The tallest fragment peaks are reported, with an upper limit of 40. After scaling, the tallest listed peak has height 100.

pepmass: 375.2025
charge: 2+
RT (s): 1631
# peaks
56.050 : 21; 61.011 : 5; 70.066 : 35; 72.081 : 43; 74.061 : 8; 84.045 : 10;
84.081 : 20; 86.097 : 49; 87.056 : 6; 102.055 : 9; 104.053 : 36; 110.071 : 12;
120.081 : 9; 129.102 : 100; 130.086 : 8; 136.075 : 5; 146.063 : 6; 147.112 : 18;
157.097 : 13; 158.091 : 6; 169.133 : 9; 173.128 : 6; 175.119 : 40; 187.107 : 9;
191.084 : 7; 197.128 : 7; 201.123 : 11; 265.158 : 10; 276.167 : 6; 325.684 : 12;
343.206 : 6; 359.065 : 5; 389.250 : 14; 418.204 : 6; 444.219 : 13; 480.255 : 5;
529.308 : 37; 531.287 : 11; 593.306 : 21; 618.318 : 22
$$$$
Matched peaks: 175.119 y1 +R; 276.167 y2 +T; 389.250 y3 +L; 593.306 y5 +GM[+15.9949]; 157.097 b2 +GV; 158.091 y1-NH3; 529.308 y5-CH4SO; 129.102 a2; 72.081 imm V; 74.061 imm T; 86.097 imm L/I; 104.053 imm M
Match: GVGM[+15.9949]LTR, 99%
Mods: oxidation on M4; Explained intensity: 55%; Bonds covered: 4 of 6; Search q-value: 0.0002; Protein's organism: Mus musculus; Neutral mass: 748.390 Da; Residues the ladder does not order: G1-V2, G3-M4

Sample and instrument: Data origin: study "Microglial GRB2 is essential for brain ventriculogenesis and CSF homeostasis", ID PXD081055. Sample: Mus musculus. Sample conditions: material: whole brain; genotype: microglia-specific Grb2 knockout (Cx3cr1-Cre Grb2 fl/fl); health: hydrocephalus. Digest: trypsin. Peptides were fragmented with HCD and the spectra were recorded on Q Exactive Plus.